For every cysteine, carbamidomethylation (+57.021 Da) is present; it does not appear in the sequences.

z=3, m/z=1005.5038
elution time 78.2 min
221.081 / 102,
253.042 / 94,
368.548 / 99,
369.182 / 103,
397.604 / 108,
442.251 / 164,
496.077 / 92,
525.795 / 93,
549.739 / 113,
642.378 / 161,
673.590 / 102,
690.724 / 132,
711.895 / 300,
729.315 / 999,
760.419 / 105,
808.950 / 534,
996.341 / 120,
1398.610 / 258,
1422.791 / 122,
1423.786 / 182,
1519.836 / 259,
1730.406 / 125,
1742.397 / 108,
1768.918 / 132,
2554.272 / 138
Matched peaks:
m/z 642.378: y6
m/z 1422.791: y14
m/z 711.895: y14^2
m/z 1519.836: y15 +P
m/z 760.419: y15^2
m/z 808.950: y16^2 +P
m/z 729.315: b6
m/z 1398.610: b13
m/z 1423.786: y14 13C
Leading candidate: RDENVDPPSSAETPPPPATAITEPVVEAK
ID confidence: 0.60
Observed mass: 3013.490 Da

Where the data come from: Sampled organism(s): Sparus aurata. Conditions of this sample: material: liver; trial: overcrowding; time: 54 days. Protease: trypsin. Data acquired on Q Exactive.